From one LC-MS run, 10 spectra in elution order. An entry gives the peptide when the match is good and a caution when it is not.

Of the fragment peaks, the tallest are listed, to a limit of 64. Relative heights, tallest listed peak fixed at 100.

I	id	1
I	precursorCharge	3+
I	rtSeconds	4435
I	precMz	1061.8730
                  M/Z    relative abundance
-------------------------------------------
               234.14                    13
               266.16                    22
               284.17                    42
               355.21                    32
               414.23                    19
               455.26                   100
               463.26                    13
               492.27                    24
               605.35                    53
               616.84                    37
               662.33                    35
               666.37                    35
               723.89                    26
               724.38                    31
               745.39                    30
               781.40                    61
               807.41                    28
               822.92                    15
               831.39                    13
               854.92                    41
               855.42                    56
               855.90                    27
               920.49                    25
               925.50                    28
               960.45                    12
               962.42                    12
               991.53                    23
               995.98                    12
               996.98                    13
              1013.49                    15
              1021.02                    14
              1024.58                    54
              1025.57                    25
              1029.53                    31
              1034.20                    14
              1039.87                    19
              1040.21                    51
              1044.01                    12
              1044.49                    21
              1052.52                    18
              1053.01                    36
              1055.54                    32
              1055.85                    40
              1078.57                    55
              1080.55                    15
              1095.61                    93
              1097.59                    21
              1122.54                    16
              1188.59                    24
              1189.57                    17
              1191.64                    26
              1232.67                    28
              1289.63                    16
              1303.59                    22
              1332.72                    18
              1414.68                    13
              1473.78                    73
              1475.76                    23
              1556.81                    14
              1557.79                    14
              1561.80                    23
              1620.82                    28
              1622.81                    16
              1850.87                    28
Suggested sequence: unassigned

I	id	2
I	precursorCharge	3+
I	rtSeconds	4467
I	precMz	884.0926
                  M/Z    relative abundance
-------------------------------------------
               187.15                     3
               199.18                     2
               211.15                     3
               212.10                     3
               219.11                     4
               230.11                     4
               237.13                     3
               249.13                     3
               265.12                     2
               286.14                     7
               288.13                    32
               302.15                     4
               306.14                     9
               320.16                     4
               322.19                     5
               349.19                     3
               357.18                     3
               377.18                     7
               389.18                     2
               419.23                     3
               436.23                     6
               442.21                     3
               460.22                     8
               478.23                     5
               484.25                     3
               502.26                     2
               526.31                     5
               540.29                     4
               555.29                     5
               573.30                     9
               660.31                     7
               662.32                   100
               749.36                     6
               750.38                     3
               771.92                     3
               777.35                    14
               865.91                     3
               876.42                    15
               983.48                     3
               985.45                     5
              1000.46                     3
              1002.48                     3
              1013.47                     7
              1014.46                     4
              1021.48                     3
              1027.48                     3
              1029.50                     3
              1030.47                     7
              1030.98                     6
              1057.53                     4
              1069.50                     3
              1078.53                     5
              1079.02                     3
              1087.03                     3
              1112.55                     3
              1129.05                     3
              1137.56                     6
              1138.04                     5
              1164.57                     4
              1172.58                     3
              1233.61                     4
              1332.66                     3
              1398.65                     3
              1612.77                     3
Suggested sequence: no reliable match

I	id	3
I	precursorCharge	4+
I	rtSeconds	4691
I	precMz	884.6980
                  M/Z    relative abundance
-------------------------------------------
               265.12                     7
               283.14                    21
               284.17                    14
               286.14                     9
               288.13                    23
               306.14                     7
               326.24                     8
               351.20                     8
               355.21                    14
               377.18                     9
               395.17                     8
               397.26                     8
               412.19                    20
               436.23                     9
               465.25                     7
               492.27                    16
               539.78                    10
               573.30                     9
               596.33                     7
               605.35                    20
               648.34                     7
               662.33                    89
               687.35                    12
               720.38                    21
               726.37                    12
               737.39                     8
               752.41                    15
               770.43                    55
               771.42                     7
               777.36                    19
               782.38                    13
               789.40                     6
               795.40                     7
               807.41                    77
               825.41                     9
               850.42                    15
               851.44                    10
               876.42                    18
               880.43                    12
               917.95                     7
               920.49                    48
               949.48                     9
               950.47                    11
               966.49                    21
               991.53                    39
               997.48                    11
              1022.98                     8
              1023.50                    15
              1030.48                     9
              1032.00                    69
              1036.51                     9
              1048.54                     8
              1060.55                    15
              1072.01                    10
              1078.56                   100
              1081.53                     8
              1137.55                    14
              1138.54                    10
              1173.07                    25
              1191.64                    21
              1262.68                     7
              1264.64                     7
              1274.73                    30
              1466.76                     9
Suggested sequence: not identified

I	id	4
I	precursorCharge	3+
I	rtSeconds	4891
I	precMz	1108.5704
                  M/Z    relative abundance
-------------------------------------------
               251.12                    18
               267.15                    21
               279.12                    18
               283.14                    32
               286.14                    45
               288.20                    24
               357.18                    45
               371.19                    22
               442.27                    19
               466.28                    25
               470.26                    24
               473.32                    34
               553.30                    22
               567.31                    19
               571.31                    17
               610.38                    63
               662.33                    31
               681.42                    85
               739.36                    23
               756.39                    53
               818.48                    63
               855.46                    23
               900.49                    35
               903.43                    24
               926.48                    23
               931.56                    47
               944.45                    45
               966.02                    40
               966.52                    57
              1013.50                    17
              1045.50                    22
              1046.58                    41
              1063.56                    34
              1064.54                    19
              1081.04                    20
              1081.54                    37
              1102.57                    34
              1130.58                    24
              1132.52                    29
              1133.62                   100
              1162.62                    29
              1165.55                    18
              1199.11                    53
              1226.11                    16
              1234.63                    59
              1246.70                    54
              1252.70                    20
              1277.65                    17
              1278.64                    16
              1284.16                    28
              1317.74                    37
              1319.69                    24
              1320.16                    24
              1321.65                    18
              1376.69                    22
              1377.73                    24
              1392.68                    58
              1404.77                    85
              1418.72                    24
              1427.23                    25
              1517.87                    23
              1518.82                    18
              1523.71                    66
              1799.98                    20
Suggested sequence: VADALTNAVAHVDDMPNALSALSDLHAHK[+58.0055]LR
Match confidence: 0.65
Next best: none in contention
Peaks accounted for: 288.20: y2; 1518.82: y13; 966.52: y17++; 1081.54: y19++; 1320.16: y24++; 286.14: b3; 357.18: b4; 470.26: b5; 571.31: b6; 756.39: b8; 855.46: b9; 926.48: b10; 1063.56: b11; 1162.62: b12; 1277.65: b13; 1392.68: b14; 1523.71: b15; 903.43: b18++; 1321.65: b26++; 1226.11: y22-H2O++; 1418.72: y26-H2O++; 553.30: b6-H2O; 739.36: b8-NH3; 442.27: a5; 1102.57: precursor-H2O+++; 283.14: int. PNA; 371.19: int. ADAL

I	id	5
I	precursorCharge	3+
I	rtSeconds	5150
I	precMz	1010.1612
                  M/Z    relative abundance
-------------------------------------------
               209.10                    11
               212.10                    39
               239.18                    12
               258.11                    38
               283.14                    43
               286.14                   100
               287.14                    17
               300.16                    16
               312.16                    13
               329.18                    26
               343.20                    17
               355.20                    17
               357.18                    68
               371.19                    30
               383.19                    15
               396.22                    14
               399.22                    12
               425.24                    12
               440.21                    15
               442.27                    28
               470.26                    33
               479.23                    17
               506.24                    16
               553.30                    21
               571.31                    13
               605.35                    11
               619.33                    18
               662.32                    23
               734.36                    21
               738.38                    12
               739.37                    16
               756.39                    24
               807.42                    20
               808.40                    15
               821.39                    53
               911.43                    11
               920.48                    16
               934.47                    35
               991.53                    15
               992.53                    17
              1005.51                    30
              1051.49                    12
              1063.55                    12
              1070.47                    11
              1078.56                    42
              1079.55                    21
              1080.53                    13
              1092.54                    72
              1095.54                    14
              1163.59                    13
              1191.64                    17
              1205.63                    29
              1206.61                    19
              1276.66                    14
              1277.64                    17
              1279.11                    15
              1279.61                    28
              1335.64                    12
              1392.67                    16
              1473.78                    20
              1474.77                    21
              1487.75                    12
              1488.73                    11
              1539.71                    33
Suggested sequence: VADALTNAVAHVDDM[+15.9949]P[+15.9949]NALSALSDLHAHK
Match confidence: 0.70
Next best: none in contention
Peaks accounted for: 605.35: y5; 920.48: y8; 991.53: y9; 1078.56: y10; 1191.64: y11; 286.14: b3; 357.18: b4; 470.26: b5; 571.31: b6; 756.39: b8; 1063.55: b11; 1277.64: b13; 1392.67: b14; 1539.71: b15; 553.30: b6-H2O; 738.38: b8-H2O; 739.37: b8-NH3; 329.18: a4; 442.27: a5; 258.11: int. ADA; 300.16: int. DAL; 343.20: int. ALSA; 371.19: int. ADAL; 992.53: y9 isotope

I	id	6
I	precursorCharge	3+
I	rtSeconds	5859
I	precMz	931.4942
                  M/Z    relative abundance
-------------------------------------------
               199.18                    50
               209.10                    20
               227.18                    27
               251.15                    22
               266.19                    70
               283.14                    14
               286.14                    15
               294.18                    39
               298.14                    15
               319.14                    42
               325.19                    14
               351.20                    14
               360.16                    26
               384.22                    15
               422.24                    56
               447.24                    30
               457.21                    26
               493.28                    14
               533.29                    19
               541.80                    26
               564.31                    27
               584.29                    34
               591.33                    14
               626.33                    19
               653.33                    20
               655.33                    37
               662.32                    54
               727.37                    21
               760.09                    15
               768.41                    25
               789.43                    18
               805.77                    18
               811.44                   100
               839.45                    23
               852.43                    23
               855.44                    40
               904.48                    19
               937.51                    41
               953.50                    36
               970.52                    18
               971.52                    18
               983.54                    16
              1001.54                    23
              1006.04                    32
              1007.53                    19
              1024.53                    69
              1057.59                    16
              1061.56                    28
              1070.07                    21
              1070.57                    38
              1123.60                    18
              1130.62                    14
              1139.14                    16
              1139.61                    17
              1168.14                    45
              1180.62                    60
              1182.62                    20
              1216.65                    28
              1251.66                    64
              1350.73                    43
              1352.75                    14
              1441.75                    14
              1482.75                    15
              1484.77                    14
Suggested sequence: no confident match

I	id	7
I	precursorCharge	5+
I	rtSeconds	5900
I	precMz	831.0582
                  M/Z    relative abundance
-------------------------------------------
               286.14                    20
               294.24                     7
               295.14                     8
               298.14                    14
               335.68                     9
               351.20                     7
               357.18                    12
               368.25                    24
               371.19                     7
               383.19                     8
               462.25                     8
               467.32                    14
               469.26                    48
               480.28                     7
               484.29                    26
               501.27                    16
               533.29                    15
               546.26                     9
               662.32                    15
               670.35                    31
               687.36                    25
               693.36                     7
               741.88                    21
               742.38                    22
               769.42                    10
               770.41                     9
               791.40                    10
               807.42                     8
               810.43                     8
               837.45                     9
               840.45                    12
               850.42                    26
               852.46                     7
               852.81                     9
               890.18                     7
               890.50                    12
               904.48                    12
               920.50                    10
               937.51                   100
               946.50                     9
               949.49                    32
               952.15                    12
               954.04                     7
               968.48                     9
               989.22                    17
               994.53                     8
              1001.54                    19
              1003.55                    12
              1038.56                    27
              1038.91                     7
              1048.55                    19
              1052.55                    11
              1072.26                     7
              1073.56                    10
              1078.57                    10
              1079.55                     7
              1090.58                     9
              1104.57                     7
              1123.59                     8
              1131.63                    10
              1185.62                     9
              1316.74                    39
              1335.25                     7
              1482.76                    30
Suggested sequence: not identified

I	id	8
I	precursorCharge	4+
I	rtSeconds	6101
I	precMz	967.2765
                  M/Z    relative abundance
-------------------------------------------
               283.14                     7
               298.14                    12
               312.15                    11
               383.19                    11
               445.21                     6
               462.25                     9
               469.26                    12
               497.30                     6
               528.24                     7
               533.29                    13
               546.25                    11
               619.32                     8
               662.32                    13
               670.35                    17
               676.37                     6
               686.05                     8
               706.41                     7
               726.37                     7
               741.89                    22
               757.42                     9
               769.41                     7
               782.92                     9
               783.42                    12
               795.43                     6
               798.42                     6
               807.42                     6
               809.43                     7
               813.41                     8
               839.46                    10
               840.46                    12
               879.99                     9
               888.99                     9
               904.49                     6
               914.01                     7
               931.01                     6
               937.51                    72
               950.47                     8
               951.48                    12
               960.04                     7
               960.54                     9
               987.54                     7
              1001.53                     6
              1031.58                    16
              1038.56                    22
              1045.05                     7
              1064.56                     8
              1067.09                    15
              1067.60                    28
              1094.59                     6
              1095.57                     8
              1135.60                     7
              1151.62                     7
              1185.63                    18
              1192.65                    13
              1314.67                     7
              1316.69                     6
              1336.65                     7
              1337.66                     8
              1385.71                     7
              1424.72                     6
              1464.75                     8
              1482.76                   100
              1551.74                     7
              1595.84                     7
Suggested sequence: VDPVNFK[+42.0106]LLSHC[+57.0215]LLVTLAAHLPAEFTPAVHASLDK
Match confidence: 0.50
Next best: [+42.0106]-VDPVNFKLLSHC[+57.0215]LLVTLAAHLPAEFTPAVHASLDK (prob. 0.30)
The fragments leave the site open.
Peaks accounted for for the first candidate: 462.25: y4; 533.29: y5; 670.35: y6; 769.41: y7; 840.46: y8; 937.51: y9; 469.26: y9++; 1038.56: y10; 1185.63: y11; 1314.67: y12; 1385.71: y13; 1482.76: y14; 741.89: y14++; 1595.84: y15; 798.42: y15++; 1045.05: y20++; 1094.59: y21++; 904.49: y25+++; 312.15: b3; 783.42: b13++; 1067.60: b19++; 1192.65: b21++; 795.43: b21+++; 1135.60: b31+++; 1464.75: y14-H2O; 931.01: b16-H2O++; 987.54: b17-H2O++; 298.14: int. PAE; 445.21: int. PAEF; 546.25: int. PAEFT

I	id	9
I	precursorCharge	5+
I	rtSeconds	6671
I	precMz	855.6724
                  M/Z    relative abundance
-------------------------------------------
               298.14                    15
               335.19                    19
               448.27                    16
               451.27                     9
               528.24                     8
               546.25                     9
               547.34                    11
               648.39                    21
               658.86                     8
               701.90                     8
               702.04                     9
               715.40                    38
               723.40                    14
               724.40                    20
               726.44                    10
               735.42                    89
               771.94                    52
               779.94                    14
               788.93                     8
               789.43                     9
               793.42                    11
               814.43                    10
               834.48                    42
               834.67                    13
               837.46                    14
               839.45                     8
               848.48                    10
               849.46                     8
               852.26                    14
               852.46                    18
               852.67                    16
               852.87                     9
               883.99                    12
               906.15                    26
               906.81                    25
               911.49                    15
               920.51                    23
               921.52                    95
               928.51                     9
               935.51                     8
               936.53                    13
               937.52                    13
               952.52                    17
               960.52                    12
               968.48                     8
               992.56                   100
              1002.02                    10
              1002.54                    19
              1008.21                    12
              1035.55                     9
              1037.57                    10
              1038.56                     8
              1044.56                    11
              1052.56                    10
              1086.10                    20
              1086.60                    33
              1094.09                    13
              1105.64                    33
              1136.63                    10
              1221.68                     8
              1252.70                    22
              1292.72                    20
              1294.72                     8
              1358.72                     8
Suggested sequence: LLSHC[+57.0215]LLVTLAAH[+15.9949]LPAEFTPAVHASLDKFLASVSTVLTSK
Match confidence: 0.40
Next best: LLSHC[+57.0215]LLVTLAAHLP[+15.9949]AEFTPAVHASLDKFLASVSTVLTSK (prob. 0.30)
The fragments leave the site open.
Peaks accounted for for the first candidate: 335.19: y3; 448.27: y4; 547.34: y5; 648.39: y6; 735.42: y7; 834.48: y8; 921.52: y9; 992.56: y10; 1105.64: y11; 1252.70: y12; 848.48: y16++; 883.99: y17++; 952.52: y18++; 1086.10: y21++; 724.40: y21+++; 1358.72: y26++; 906.15: y26+++; 451.27: b4; 837.46: b7; 936.53: b8; 1037.57: b9; 1221.68: b11; 1292.72: b12; 723.40: b13++; 779.94: b14++; 928.51: b17++; 1002.02: b18++; 1052.56: b19++; 702.04: b19+++; 1136.63: b21++; 1008.21: b28+++; 839.45: y16-H2O++; 852.26: precursor-NH3^5; 298.14: int. PAE; 852.46: precursor-NH3^5 isotope; 852.67: precursor-NH3^5 2nd isotope; 852.87: precursor-NH3^5 3rd isotope; 1086.60: y21++ isotope

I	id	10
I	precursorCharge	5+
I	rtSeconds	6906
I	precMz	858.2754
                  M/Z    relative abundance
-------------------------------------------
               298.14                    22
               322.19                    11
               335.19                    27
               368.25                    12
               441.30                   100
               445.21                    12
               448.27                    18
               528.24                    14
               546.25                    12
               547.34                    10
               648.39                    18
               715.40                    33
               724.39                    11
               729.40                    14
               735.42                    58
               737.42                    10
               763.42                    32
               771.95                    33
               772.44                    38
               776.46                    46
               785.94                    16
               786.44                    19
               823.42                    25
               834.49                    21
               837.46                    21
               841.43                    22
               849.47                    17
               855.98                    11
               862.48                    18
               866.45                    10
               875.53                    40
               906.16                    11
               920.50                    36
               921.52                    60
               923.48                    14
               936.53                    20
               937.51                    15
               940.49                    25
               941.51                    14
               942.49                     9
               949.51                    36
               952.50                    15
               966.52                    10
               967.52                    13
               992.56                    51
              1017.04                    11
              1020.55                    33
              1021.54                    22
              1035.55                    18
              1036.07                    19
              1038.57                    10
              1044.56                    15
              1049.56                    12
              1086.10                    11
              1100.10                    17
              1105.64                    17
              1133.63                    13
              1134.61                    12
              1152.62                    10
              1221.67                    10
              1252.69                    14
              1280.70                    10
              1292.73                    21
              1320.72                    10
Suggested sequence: LLSH[+57.0215]SLLVTLASHLPSDFTPAVHASLDKFLANVSTVLTSK
Match confidence: 0.20
Next best: LLSHSLLVTLASH[+57.0215]LPSDFTPAVHASLDKFLANVSTVLTSK (prob. 0.10)
The fragments leave the site open.
Peaks accounted for for the first candidate: 335.19: y3; 448.27: y4; 547.34: y5; 648.39: y6; 735.42: y7; 834.49: y8; 1292.73: b12; 715.40: b13++; 771.95: b14++; 921.52: b17++; 786.44: b22+++; 1280.70: b36+++; 772.44: b14++ isotope

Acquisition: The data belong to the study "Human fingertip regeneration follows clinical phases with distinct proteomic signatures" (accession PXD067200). The sample under study is from Homo sapiens. The proteins underwent trypsin digestion. Acquisition was done on Q Exactive HF.